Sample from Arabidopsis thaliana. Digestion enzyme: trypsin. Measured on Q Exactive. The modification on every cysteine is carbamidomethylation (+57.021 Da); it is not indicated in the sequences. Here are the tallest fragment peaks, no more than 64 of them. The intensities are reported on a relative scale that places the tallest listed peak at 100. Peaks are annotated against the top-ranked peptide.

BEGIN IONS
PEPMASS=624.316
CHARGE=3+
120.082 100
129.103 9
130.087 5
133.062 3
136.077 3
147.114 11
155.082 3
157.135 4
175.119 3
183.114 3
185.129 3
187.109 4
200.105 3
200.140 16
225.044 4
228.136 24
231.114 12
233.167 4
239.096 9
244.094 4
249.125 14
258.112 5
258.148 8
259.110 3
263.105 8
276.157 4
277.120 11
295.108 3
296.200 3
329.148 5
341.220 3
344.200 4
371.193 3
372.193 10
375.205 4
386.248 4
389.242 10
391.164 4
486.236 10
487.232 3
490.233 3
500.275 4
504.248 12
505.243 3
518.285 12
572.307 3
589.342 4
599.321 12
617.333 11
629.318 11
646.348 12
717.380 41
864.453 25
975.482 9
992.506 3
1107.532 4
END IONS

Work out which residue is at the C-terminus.
K = lysine.

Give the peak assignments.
[(147.114, "y1"), (276.157, "y2"), (389.242, "y3"), (518.285, "y4"), (646.348, "y5"), (717.380, "y6"), (864.453, "y7"), (992.506, "y8"), (1107.532, "y9"), (277.120, "b2"), (504.248, "b4"), (617.333, "b5"), (129.103, "y1-H2O"), (130.087, "y1-NH3"), (258.148, "y2-H2O"), (500.275, "y4-H2O"), (629.318, "y5-NH3"), (975.482, "y8-NH3"), (259.110, "b2-H2O"), (372.193, "b3-H2O"), (486.236, "b4-H2O"), (599.321, "b5-H2O"), (249.125, "a2"), (589.342, "a5"), (200.105, "int(AQ)"), (200.140, "int(IN-CO)"), (228.136, "int(IN)"), (244.094, "int(DQ)"), (258.112, "int(QE)"), (263.105, "int(FD)"), (329.148, "int(AQE)"), (341.220, "int(INI)"), (371.193, "int(QEL)"), (375.205, "int(FIN)"), (391.164, "int(FDQ)"), (490.233, "int(NIFD)"), (120.082, "imm(F)")]

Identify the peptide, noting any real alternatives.
EFINIFDQFAQELEK - 99%